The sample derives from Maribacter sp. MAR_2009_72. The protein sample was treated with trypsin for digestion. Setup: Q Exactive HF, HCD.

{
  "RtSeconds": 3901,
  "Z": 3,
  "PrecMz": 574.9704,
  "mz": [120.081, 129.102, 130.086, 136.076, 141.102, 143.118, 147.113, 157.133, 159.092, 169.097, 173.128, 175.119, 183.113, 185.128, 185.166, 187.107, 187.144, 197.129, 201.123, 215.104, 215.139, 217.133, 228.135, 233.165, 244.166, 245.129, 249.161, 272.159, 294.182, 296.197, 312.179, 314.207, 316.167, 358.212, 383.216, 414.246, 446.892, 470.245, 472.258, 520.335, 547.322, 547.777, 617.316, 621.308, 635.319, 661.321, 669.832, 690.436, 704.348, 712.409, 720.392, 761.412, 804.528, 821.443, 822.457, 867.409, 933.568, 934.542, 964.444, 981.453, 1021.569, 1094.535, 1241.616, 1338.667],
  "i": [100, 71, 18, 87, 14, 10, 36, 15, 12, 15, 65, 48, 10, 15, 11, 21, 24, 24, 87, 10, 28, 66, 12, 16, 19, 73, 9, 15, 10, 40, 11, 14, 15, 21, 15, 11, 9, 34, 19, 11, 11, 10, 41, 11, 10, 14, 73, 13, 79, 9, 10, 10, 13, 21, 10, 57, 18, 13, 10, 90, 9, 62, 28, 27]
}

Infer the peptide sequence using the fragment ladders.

Precursor: m/z 574.9704; charge: 3+; neutral mass: 1721.889 Da.

y series read C-terminus first; origin at water plus a proton (19.018):
y1 175.119: +156.101 = R
y2 312.179: +137.060 = H
y3 383.216: +71.037 = A
y4 470.245: +87.029 = S
y5 617.316: +147.071 = F
y6 704.348: +87.032 = S
y7 867.409: +163.061 = Y
y8 981.453: +114.044 = N
y9 1094.535: +113.082 = L/I
y10 1241.616: +147.081 = F
y11 1338.667: +97.051 = P
Subtracting the last y ion from MH+: 384.23 = an unassigned stretch

Starting from a proton (1.007), the b series reads from the N-terminus:
b2 201.123: +200.116 = a gap, perhaps L/I + S, or T + V
b3 314.207: +113.084 = L/I

Joining the ladders at b 314.207 and y 1338.667: 71.03 = A

Result: [200.116]LAPFLNYSFSAHR, incomplete where a mass is shown. L is written for L/I.

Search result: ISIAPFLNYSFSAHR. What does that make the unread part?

The gap of 200.116 is IS, calculated 200.116.
Calculated mass 1721.889 Da; observed 1721.889 Da.

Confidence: very high, 99%
Interpreted peaks: 120.081 F immonium; 136.076 Y immonium; 141.102 int AP-CO; 157.133 int IA-CO; 169.097 int AP; 173.128 a2+; 175.119 y1+; 183.113 b2-H2O+; 185.128 int IA; 201.123 b2+; 217.133 int PF-CO; 228.135 int LN; 245.129 int PF; 272.159 int SIA; 296.197 b3-H2O+; 312.179 y2+; 314.207 b3+; 316.167 int APF; 358.212 int PFL; 383.216 y3+; 470.245 y4+; 472.258 int PFLN; 547.777 y9++; 617.316 y5+; 621.308 y10++; 635.319 int PFLNY; 661.321 y11-NH3++; 669.832 y11++; 704.348 y6+; 867.409 y7+; 981.453 y8+; 1094.535 y9+; 1241.616 y10+; 1338.667 y11+